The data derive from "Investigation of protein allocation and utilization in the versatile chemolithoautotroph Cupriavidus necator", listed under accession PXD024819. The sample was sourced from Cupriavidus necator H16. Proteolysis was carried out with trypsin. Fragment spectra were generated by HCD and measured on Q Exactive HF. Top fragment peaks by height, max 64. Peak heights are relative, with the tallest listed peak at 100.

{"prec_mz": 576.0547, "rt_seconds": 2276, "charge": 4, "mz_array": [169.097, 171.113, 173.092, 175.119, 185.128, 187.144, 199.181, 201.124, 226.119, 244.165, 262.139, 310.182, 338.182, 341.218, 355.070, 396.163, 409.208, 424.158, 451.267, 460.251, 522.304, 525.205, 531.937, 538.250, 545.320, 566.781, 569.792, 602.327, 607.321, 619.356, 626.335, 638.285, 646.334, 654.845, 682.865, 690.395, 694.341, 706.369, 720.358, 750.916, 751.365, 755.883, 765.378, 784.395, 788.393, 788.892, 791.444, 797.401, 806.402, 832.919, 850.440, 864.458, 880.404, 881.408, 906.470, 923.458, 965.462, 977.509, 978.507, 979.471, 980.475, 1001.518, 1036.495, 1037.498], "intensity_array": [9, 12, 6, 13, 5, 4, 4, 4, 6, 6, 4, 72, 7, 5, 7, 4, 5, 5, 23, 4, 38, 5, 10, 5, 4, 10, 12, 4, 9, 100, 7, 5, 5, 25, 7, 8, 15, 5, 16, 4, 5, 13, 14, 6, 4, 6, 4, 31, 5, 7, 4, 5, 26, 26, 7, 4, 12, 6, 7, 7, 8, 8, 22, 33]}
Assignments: 169.097 = AP internal, 173.092 = AT internal, 175.119 = y(1), 185.128 = AL internal, 310.182 = y(5)(2+), 338.182 = y(2), 396.163 = a(4), 424.158 = b(4), 451.267 = y(3), 522.304 = y(4), 525.205 = b(5), 569.792 = b(10)(2+), 602.327 = y(5)-17, 619.356 = y(5), 626.335 = b(11)(2+), 638.285 = b(6), 646.334 = b(12)-17(2+), 654.845 = b(12)(2+), 690.395 = y(6), 720.358 = b(13)(2+), 755.883 = b(14)(2+), 791.444 = y(7), 797.401 = b(15)-18(2+), 806.402 = b(15)(2+), 832.919 = b(16)-18(2+), 864.458 = b(8), 1001.518 = b(9)
Peptide call: NDGHTLLIHHIGMATAPALYR (firm, 99%)
Formula: C102H161N31O28S | Theoretical neutral mass: 2300.1848 Da | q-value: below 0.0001 | Source protein: Probable extra-cytoplasmic solute receptor (H16_A0198, Q0KF71) | Position in protein: 87-107 | Protein's organism: Cupriavidus necator | Observed mass: 2300.190 Da
Probable co-eluting peptide: IGVDAGVEFDK (2+, m/z 575.29): 171.113 = b(2), 262.139 = y(2), 409.208 = y(3), 538.250 = y(4), 694.341 = y(6), 765.378 = y(7), 880.404 = y(8), 979.471 = y(9), 1036.495 = y(10)